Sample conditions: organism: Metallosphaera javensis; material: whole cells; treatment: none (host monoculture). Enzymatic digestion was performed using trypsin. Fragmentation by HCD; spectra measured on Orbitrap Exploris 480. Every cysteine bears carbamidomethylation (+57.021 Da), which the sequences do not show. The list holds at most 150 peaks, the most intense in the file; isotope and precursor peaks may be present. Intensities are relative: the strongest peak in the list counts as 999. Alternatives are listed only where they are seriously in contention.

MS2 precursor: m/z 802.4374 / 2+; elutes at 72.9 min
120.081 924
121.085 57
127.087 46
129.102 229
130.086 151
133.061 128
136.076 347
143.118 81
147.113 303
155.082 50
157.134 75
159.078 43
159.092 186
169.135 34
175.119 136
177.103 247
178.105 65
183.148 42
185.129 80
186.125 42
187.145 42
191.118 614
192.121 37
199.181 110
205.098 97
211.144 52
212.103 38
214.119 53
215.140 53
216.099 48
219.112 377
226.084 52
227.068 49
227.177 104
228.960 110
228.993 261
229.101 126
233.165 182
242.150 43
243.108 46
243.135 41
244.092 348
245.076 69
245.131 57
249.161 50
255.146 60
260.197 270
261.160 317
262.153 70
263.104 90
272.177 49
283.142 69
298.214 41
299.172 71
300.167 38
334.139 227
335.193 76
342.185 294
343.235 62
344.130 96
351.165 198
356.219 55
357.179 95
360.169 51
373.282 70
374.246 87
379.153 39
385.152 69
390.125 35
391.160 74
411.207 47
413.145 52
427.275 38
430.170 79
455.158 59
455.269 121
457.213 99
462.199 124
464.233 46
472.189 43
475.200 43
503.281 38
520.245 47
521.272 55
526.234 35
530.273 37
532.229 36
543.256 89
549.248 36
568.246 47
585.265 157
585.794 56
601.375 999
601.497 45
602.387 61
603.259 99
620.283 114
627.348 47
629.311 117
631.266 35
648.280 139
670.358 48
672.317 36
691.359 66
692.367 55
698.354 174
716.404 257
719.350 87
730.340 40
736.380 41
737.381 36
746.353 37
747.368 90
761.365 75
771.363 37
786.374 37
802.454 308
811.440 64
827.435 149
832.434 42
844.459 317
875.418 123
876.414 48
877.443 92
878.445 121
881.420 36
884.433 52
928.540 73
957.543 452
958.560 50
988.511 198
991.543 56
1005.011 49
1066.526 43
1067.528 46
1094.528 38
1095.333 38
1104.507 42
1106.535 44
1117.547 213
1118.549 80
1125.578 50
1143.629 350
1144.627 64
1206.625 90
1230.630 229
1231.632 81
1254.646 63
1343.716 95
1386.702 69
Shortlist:
* LFILELQNLEESR | confident
Mods: none; Molecular formula: C72H118N18O23; Theoretical neutral mass: 1602.8617 Da; Intensity explained: 18%; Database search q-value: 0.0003; Residues whose order the peaks leave open: L1-F2, N8-L9
What each peak is:
- 120.081: F immonium
- 261.160: b2
- 1230.630: y10
- 1117.547: y9
- 988.511: y8
- 233.165: a2
- 175.119: y1
- 875.418: y7
- 1343.716: y11
- 747.368: y6
- 374.246: b3
- 1231.632: y10 isotope
- 1118.549: y9 isotope
- 262.153: y2
- 121.085: F immonium isotope
- 876.414: y7 isotope
- 520.245: y4
- 730.340: y6-NH3
Another precursor seems to contribute: AFDQWLQDPMIIK/2 at m/z 802.91, with y1 147.113, b2 219.112, y2 260.197, b3 334.139, y3 373.282, b4 462.199, y5 601.375, b5 648.280, y6 716.404, b6 761.365, y7 844.459, y8 957.543, y9 1143.629